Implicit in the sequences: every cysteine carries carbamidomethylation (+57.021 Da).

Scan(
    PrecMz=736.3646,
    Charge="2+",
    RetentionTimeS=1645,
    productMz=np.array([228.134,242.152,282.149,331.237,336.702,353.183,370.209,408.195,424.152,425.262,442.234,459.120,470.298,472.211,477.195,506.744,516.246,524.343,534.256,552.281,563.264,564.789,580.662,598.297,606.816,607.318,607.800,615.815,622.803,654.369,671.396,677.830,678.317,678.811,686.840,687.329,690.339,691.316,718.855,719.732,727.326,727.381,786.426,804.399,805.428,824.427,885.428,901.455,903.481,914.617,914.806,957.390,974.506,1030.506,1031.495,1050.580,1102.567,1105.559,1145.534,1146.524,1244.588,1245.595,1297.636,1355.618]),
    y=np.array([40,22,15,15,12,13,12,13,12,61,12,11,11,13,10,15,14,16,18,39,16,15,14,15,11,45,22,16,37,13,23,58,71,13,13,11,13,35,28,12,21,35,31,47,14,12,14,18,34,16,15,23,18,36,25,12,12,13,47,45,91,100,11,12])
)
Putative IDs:
1) VQVDEDDFVHIR 0.99
Modifications: none
Molecular formula: C64H98N18O22
Precursor mass error: +2.9 ppm
Share of listed intensity explained: 44%
Cleavages seen: 8 of 11
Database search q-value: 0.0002
Neutral mass: 1470.715 Da
Residues whose order the peaks leave open: F8-V9, H10-R12
Ions assigned:
228.134	b2
425.262	y3
442.234	b4
506.744	y8-18(2+)
622.803	y10(2+)
654.369	y5-17
671.396	y5
677.830	y11-18(2+)
678.317	y11-17(2+)
686.840	y11(2+)
786.426	y6
901.455	y7
1030.506	y8
1145.534	y9
1244.588	y10
1245.595	y10+i
1355.618	y11-17
Further peaks fit a co-eluting peptide: ELQQAVLQMEQR [z=2] - y4 563.264, y5 691.316, y8 974.506, y9 1102.567

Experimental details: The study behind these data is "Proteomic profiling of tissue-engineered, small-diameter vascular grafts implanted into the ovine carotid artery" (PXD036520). This sample is of Ovis aries origin. Protease used: trypsin. The instrument in this experiment was timsTOF Pro.